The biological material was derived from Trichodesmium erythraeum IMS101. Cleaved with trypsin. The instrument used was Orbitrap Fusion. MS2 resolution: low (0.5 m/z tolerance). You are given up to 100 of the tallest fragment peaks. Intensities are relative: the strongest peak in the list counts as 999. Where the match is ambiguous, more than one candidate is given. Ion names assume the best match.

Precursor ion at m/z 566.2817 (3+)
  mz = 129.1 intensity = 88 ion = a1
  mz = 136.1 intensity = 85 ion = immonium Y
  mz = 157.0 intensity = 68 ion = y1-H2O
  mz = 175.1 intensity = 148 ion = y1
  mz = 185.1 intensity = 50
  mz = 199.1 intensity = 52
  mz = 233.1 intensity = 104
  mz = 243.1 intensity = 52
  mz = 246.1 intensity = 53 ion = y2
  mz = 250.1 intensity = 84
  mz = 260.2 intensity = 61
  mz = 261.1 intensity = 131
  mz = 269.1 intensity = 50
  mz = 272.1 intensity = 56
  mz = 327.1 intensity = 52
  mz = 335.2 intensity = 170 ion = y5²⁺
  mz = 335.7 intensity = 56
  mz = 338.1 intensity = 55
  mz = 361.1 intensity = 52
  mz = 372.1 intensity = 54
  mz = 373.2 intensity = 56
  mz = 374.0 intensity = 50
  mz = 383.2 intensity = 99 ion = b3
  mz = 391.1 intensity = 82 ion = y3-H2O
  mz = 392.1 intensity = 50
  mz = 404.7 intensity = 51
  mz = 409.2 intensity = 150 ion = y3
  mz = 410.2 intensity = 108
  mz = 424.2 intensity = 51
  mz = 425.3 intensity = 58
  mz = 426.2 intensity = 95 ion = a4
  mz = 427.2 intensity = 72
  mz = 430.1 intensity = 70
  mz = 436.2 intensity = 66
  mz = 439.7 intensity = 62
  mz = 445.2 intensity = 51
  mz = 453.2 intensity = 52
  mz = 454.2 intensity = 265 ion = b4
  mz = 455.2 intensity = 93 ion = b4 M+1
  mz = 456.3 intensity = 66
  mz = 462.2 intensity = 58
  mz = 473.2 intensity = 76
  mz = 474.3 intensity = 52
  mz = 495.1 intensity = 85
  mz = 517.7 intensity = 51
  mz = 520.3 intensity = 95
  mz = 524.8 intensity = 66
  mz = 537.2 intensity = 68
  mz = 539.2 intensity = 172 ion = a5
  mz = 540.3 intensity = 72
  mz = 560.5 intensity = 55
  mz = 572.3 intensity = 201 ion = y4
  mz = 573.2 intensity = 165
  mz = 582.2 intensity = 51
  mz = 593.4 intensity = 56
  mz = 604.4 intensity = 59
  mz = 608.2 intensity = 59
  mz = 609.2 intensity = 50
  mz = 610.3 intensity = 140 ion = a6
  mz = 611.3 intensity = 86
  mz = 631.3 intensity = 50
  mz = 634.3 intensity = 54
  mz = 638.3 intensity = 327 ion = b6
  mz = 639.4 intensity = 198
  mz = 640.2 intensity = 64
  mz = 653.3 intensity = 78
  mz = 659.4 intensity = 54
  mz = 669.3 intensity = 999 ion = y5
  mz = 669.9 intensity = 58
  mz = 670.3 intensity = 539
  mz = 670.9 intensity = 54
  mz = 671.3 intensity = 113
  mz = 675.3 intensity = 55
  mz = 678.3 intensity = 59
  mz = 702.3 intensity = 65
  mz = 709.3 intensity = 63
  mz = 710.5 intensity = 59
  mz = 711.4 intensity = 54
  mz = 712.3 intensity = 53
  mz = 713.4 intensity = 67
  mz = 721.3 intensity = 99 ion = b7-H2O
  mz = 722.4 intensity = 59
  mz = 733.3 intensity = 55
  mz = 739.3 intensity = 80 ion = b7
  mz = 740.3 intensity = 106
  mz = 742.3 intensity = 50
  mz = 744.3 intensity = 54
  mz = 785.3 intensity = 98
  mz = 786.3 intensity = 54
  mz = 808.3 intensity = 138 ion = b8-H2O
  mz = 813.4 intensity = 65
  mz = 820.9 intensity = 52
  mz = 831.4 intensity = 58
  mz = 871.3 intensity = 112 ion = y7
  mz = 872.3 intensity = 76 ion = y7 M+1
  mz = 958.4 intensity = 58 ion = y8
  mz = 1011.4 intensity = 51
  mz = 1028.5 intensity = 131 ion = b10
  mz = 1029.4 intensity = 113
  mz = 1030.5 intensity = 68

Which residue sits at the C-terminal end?
Arginine [R].

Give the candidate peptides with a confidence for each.
RPEAIATSSDPYYAR [very high, 99%]

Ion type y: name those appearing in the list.
y1, y2, y3, y4, y5, y7 and y8.

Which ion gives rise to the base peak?
The peak at m/z 669.3 is assigned to y5, which represents the last 5 residues (PYYAR), charge 1+.

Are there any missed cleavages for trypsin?
The peptide contains none.